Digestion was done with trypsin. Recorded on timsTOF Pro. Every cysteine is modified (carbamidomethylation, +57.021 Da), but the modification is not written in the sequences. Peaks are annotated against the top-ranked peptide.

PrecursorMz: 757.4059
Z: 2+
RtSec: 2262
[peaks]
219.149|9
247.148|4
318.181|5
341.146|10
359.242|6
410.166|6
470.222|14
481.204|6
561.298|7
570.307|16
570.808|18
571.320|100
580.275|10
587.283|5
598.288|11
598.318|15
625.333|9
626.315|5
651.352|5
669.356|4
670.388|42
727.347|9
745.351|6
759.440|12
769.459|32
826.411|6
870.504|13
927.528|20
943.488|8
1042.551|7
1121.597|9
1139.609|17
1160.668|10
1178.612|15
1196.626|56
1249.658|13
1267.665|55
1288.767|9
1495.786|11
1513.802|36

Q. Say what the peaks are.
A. 219.149 [a2+]; 318.181 [b3+]; 341.146 [internal-AGPD]; 359.242 [y3+]; 470.222 [internal-PDGTV]; 561.298 [y11-H2O++]; 570.307 [y11++]; 570.808 [y11++ iso1]; 571.320 [y5+]; 587.283 [b6+]; 625.333 [y13-H2O++]; 670.388 [y6+]; 727.347 [b8-H2O+]; 745.351 [b8+]; 769.459 [y7+]; 826.411 [b9-H2O+]; 870.504 [y8+]; 927.528 [y9+]; 943.488 [b10+]; 1042.551 [y10+]; 1121.597 [y11-H2O+]; 1139.609 [y11+]; 1178.612 [y12-H2O+]; 1196.626 [y12+]; 1249.658 [y13-H2O+]; 1267.665 [y13+]; 1513.802 [p+]

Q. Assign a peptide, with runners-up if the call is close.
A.
1. FVAGPDGTVVPDLAR, 0.99

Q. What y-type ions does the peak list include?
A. y3, y5, y6, y7, y8, y9, y10, y11, y12 and y13.

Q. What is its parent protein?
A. RNA-binding protein, YlxR family (CCNA_00042, A0A0H3C2L2), residues 34 to 48.

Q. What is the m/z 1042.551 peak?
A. m/z 1042.551 is labelled y10+, which refers to the last 10 residues (DGTVVPDLAR), charge 1+.

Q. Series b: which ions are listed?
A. b3, b6, b8 and b10.